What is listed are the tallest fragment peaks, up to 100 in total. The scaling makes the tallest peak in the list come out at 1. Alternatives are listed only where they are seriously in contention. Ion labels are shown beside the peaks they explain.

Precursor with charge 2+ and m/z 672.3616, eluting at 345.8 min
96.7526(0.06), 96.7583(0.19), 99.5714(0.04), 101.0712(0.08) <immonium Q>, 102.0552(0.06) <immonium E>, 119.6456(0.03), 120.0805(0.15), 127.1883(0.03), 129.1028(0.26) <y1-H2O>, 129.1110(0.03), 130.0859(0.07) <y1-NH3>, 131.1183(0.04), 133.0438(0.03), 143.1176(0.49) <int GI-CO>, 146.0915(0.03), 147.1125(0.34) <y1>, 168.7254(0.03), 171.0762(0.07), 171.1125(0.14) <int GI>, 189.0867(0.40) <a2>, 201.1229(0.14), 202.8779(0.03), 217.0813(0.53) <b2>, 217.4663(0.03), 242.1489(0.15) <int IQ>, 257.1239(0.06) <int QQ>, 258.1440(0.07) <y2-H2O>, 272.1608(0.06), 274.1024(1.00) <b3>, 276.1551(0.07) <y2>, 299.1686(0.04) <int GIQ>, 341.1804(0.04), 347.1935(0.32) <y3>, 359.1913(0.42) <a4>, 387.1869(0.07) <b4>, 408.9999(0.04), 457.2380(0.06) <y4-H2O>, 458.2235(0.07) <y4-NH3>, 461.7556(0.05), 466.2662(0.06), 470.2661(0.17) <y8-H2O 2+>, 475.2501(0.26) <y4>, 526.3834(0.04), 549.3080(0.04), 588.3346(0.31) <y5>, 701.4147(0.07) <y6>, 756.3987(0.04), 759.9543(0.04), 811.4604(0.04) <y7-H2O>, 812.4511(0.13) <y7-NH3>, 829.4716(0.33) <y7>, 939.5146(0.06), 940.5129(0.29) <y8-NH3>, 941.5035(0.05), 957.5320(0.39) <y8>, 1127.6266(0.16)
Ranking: {"SEGIQQLLQAEK": "99%"}
Chemical formula: C57H98N16O21; Monoisotopic mass: 1342.7092 Da; Precursor mass error: -0.4 ppm; Bond coverage: 10 of 11; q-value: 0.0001; Protein: V-type proton ATPase subunit G (TRIADDRAFT_63629, B3RND3); Protein positions: 5-16; Measured neutral mass: 1342.709 Da; Order taken from the database: S1-E2

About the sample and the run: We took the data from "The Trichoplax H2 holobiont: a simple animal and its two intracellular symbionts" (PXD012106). Sample: Trichoplax sp. H2. The sample: material: whole animals. Proteins were proteolysed with trypsin. Precursors were fragmented using HCD; instrument: Q Exactive.